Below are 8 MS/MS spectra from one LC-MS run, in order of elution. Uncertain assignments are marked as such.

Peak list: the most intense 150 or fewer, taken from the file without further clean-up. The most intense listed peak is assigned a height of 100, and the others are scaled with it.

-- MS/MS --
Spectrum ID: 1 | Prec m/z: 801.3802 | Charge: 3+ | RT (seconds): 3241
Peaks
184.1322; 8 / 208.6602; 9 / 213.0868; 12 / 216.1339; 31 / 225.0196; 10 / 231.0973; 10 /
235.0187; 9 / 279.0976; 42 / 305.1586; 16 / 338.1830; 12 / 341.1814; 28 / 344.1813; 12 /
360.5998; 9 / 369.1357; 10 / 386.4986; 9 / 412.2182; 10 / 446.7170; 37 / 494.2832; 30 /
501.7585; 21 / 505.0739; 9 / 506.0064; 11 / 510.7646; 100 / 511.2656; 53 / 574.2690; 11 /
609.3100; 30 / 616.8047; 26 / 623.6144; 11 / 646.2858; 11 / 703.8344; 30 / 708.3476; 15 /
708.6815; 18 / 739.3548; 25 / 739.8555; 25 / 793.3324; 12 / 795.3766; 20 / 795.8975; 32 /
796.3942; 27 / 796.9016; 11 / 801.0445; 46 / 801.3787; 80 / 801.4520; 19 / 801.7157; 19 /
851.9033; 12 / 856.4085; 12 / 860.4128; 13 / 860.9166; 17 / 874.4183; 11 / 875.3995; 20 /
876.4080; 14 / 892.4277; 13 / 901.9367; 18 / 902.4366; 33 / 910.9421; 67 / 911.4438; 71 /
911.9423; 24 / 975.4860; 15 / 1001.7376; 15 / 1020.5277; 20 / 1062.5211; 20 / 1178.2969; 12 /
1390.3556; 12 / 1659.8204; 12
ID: YDSSKTELASSPDKPADDRYR as its M+1 isotope (confident, 99%)
Explained intensity: 83% | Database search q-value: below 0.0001
Marked peaks: int. PD (213.0868) | int. SK (216.1339) | int. TE (231.0973) | b2 (279.0976) | y4^2 (305.1586) | y2 (338.1830) | int. PDK (341.1814) | int. TEL (344.1813) | int. DKPA (412.2182) | y7^2 (446.7170) | y3 (494.2832) | y8-18^2 (501.7585) | y8^2 (510.7646) | y8^2 iso1 (511.2656) | y4 (609.3100) | y10^2 (616.8047) | y12^2 (703.8344) | y19^3 (708.3476) | y19^3 iso1 (708.6815) | y13^2 (739.3548) | y13^2 iso1 (739.8555) | b7-18 (793.3324) | y6 (795.3766) | y14^2 (795.8975) | y14^2 iso1 (796.3942) | y14^2 iso2 (796.9016) | prec^3 (801.0445) | prec^3 iso1 (801.3787) | prec^3 iso2 (801.7157) | y15-17^2 (851.9033) | y15^2 (860.4128) | y15^2 iso1 (860.9166) | y7-18 (874.4183) | y7-17 (875.3995) | y7-17 iso1 (876.4080) | y7 (892.4277) | y16-18^2 (901.9367) | y16-17^2 (902.4366) | y16^2 (910.9421) | y16^2 iso1 (911.4438) | y16^2 iso2 (911.9423) | y8 (1020.5277)

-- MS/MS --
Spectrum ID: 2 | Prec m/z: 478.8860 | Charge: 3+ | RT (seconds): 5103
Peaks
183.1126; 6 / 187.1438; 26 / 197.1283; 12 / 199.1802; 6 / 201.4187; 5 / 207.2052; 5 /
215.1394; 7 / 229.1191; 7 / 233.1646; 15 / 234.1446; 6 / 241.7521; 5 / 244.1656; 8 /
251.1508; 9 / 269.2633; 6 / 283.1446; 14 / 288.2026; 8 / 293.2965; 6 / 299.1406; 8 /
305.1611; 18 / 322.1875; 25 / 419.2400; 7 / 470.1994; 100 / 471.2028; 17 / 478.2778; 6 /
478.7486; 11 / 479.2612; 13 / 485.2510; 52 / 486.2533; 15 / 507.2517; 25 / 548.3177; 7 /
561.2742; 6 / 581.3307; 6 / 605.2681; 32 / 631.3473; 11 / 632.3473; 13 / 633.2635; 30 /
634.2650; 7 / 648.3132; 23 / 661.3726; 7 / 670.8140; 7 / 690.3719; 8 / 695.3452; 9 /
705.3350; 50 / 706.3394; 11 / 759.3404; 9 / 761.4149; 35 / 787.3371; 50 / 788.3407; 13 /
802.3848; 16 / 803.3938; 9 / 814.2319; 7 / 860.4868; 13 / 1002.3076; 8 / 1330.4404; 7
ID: [-18.0106]-EDSRYPGYYFR (likely, 70%)
Marked peaks: y2-17 (305.1611) | y2 (322.1875) | b4 (470.1994) | b4 iso1 (471.2028) | y3 (485.2510) | y3 iso1 (486.2533) | y8^2 (561.2742) | a5 (605.2681) | b5 (633.2635) | b5 iso1 (634.2650) | y4 (648.3132) | y5 (705.3350) | y5 iso1 (706.3394) | a7 (759.3404) | b7 (787.3371) | b7 iso1 (788.3407) | y6 (802.3848) | y6 iso1 (803.3938)

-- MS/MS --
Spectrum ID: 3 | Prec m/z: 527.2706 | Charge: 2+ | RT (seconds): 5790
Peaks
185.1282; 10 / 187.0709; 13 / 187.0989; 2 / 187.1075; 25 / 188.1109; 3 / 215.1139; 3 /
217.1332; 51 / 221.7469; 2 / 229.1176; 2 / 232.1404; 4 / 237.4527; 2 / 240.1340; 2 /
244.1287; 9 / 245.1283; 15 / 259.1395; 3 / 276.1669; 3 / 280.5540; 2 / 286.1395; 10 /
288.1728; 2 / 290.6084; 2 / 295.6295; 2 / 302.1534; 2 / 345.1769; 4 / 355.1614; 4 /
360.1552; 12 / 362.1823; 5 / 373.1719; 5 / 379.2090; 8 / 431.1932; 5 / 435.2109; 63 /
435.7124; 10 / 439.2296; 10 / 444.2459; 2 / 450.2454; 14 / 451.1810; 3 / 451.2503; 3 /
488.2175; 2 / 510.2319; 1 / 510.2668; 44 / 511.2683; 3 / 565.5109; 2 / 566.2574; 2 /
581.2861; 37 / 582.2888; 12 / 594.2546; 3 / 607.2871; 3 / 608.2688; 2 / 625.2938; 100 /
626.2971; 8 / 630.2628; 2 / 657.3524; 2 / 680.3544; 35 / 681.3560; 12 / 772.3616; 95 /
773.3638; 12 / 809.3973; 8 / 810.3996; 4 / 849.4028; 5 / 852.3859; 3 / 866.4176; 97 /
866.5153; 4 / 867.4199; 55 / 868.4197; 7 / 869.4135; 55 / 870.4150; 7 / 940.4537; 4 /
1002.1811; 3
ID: SVGEVMAFGR as its M+1 isotope (probable, 90%)
Explained intensity: 39% | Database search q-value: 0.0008
Marked peaks: b2 (187.1075) | b2 iso1 (188.1109) | y2-17 (215.1139) | y2 (232.1404) | b3 (244.1287) | int. VGE (286.1395) | int. VMA (302.1534) | a4 (345.1769) | b4-18 (355.1614) | y3-17 (362.1823) | b4 (373.1719) | y3 (379.2090) | int. EVMA (431.1932) | y4 (450.2454) | y4 iso1 (451.2503) | y5 (581.2861) | y5 iso1 (582.2888) | y6 (680.3544) | y6 iso1 (681.3560) | y7 (809.3973) | y7 iso1 (810.3996) | y8 (866.4176) | y8 iso1 (867.4199) | y8 iso2 (868.4197)

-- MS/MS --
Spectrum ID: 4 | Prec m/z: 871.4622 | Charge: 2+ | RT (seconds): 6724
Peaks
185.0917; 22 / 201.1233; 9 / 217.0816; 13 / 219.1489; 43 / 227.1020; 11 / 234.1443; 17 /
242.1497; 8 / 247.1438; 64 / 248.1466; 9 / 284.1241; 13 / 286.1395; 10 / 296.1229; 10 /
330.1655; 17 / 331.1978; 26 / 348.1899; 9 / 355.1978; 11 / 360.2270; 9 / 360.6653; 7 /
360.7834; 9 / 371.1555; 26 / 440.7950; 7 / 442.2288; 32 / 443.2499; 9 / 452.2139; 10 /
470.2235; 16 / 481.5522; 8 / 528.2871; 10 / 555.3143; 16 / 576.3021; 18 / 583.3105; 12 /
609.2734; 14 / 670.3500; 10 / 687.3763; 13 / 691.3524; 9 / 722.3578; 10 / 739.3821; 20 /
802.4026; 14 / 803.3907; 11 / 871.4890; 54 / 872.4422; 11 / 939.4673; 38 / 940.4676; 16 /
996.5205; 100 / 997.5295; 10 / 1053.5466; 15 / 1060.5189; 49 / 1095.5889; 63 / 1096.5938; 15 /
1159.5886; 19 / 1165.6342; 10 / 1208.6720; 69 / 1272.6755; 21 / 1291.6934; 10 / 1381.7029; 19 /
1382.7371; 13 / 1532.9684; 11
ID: VFISELIHDKNNPSK as its M+1 isotope (probable, 90%)
Explained intensity: 33% | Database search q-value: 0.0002
Marked peaks: a2 (219.1489) | y2 (234.1443) | b2 (247.1438) | b2 iso1 (248.1466) | int. ISE (330.1655) | y3 (331.1978) | int. FIS (348.1899) | b3 (360.2270) | int. ISEL (443.2499) | b5 (576.3021) | y6-17 (670.3500) | y6 (687.3763) | y12^2 (691.3524) | y13-17^2 (739.3821) | y7 (802.4026) | y8 (939.4673) | y8 iso1 (940.4676) | y10 (1165.6342) | y12 (1381.7029)

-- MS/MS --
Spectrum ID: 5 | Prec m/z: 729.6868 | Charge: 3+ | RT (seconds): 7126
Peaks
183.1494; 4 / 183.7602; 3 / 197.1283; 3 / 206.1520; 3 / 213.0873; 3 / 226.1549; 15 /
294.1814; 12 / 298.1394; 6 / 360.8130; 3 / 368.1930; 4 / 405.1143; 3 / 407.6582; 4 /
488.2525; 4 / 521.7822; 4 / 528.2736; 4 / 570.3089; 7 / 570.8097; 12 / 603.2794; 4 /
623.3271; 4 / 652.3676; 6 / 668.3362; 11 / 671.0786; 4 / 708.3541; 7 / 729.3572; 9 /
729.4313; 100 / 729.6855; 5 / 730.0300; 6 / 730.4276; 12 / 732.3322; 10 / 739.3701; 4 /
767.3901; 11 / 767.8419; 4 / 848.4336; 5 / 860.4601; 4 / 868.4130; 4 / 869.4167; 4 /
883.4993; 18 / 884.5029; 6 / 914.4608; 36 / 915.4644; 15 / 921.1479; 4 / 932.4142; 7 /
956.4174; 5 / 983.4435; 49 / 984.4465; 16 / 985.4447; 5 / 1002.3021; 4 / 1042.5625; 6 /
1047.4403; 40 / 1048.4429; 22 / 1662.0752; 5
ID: M[+15.9949]LRAEDAEDPKFDISSAFK as its M+1 isotope (probable, 90%)
Explained intensity: 59% | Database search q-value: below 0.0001
Marked peaks: b2-64 (197.1283) | int. DP (213.0873) | int. PK (226.1549) | y2 (294.1814) | int. DPKF (488.2525) | y9^2 (521.7822) | y10^2 (570.3089) | y10^2 iso1 (570.8097) | y6 (652.3676) | b6-64 (668.3362) | prec^3 (729.3572) | prec^3 iso1 (729.6855) | b6 (732.3322) | b7-64 (739.3701) | y7 (767.3901) | b13^2 (767.8419) | b8-64 (868.4130) | b8-64 iso1 (869.4167) | y8 (914.4608) | y8 iso1 (915.4644) | b8 (932.4142) | b9-64 (983.4435) | b9-64 iso1 (984.4465) | b9-64 iso2 (985.4447) | y9 (1042.5625) | b9 (1047.4403) | b9 iso1 (1048.4429)

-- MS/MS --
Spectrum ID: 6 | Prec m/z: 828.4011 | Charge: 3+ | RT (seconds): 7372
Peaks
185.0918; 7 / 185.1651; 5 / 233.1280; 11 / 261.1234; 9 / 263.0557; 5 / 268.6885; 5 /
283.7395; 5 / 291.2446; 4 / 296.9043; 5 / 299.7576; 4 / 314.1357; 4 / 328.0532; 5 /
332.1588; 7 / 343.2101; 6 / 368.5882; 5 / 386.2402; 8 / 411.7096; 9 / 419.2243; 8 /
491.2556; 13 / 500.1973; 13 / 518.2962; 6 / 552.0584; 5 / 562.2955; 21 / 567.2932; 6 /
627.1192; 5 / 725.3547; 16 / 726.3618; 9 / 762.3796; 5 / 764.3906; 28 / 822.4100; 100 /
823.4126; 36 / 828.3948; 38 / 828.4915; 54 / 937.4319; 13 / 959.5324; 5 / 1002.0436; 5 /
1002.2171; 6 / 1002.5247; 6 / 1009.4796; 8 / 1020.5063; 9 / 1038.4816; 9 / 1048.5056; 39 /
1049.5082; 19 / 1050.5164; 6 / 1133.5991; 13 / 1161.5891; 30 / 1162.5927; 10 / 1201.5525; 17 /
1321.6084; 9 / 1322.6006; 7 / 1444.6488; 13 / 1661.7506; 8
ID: SDYNAVRLELPSEADPYAAASSR as its M+1 isotope (probable, 90%)
Explained intensity: 59% | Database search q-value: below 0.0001
Marked peaks: int. PS (185.0918) | int. PY-28 (233.1280) | int. PY (261.1234) | int. PSE (314.1357) | y3-17 (332.1588) | y8^2 (411.7096) | y5 (491.2556) | int. PSEAD (500.1973) | y6 (562.2955) | y7 (725.3547) | y7 iso1 (726.3618) | y8 (822.4100) | y8 iso1 (823.4126) | y9 (937.4319) | a9 (1020.5063) | b9 (1048.5056) | b9 iso1 (1049.5082) | b9 iso2 (1050.5164) | a10 (1133.5991) | b10 (1161.5891) | b10 iso1 (1162.5927) | y13 (1321.6084) | y13 iso1 (1322.6006)

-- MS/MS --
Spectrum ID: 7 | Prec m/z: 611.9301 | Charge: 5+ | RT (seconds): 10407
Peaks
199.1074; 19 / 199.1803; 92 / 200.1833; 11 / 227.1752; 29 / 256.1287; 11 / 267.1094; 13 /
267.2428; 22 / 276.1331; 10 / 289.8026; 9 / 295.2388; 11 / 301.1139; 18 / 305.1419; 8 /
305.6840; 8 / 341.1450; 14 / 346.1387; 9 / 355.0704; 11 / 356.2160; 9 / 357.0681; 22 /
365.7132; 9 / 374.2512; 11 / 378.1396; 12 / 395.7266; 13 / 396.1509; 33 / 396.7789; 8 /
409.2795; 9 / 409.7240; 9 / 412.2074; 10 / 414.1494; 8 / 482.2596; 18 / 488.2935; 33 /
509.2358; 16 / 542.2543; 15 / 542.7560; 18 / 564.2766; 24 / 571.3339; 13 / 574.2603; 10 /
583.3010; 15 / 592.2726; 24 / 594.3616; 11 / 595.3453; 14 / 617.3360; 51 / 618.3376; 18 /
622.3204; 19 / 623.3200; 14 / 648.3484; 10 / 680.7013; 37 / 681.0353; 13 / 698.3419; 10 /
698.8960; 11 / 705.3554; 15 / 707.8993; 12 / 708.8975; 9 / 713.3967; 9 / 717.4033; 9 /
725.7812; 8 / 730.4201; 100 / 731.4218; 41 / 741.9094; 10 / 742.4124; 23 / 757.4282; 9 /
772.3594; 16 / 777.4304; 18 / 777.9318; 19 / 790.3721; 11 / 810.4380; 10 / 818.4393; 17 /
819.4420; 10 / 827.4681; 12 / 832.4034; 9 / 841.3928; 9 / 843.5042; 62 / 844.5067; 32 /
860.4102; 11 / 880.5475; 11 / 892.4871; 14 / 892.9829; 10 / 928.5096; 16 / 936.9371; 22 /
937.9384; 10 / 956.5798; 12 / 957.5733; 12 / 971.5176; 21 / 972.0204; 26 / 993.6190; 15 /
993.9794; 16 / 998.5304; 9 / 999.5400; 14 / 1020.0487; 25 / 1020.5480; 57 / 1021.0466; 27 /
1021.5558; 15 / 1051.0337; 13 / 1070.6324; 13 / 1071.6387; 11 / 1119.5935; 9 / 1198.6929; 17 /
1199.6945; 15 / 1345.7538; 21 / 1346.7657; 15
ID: LIEEHPVPTPSAMVAHFQNILLENAKR as its M+1 isotope (confident, 99%)
Explained intensity: 61% | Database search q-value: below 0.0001
Marked peaks: int. PT (199.1074) | a2 (199.1803) | a2 iso1 (200.1833) | b2 (227.1752) | int. PSA (256.1287) | int. EH (267.1094) | int. FQ (276.1331) | b3 (356.2160) | y6^2 (365.7132) | y3 (374.2512) | int. EEH-18 (378.1396) | int. EEH (396.1509) | b7^2 (409.7240) | y4 (488.2935) | int. IEEH (509.2358) | y5 (617.3360) | y5 iso1 (618.3376) | b5 (622.3204) | b5 iso1 (623.3200) | y6-17 (713.3967) | y6 (730.4201) | y6 iso1 (731.4218) | y12^2 (741.9094) | y12^2 iso1 (742.4124) | y13^2 (777.4304) | y13^2 iso1 (777.9318) | b7 (818.4393) | b7 iso1 (819.4420) | y7 (843.5042) | y7 iso1 (844.5067) | y15^2 (892.4871) | y15^2 iso1 (892.9829) | y8 (956.5798) | y17^2 (971.5176) | y17^2 iso1 (972.0204) | b9-18 (998.5304) | b9-18 iso1 (999.5400) | y18^2 (1020.0487) | y18^2 iso1 (1020.5480) | y18^2 iso2 (1021.0466) | y18^2 iso3 (1021.5558) | y9 (1070.6324) | y9 iso1 (1071.6387) | y10 (1198.6929) | y10 iso1 (1199.6945) | y11 (1345.7538) | y11 iso1 (1346.7657)

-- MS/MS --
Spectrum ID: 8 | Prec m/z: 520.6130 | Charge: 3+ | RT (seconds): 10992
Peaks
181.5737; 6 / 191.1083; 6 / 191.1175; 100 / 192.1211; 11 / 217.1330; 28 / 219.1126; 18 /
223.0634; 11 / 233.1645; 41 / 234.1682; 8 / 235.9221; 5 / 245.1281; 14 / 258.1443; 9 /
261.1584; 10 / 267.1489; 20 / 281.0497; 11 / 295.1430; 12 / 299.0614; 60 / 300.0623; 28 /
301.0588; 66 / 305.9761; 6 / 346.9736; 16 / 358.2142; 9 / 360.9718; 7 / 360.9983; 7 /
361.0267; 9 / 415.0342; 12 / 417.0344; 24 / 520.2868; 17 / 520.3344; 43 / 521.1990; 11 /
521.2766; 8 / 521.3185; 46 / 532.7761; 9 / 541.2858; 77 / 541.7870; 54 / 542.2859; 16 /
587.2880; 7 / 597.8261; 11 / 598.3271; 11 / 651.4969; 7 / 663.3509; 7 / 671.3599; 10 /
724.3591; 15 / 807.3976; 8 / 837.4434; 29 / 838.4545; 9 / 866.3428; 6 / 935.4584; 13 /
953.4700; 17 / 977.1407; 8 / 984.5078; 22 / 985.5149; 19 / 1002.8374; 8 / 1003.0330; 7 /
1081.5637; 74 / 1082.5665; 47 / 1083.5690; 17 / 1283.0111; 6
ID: AFFLPFIQDALQK plus a sodium ion in place of a proton (+21.982 Da), site not determined (probable, 90%)
Marked peaks: a2 (191.1175) | a2 iso1 (192.1211) | int. PF-28 (217.1330) | b2 (219.1126) | int. FL-28 (233.1645) | int. FL-28 iso1 (234.1682) | int. PF (245.1281) | y2-17 (258.1443) | int. FL (261.1584) | int. FF-28 (267.1489) | int. FF (295.1430) | int. FLP (358.2142) | y9-17^2 (532.7761) | y9^2 (541.2858) | y9^2 iso1 (541.7870) | y9^2 iso2 (542.2859) | y10^2 (597.8261) | y10^2 iso1 (598.3271) | y11^2 (671.3599) | y6 (724.3591) | y7 (837.4434) | y8 (984.5078) | y8 iso1 (985.5149) | y9 (1081.5637) | y9 iso1 (1082.5665) | y9 iso2 (1083.5690)

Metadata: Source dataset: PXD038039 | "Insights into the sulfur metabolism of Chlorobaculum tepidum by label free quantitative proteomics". The sample material stems from Chlorobaculum tepidum TLS. The proteins were cleaved with trypsin. Fragmentation used: HCD.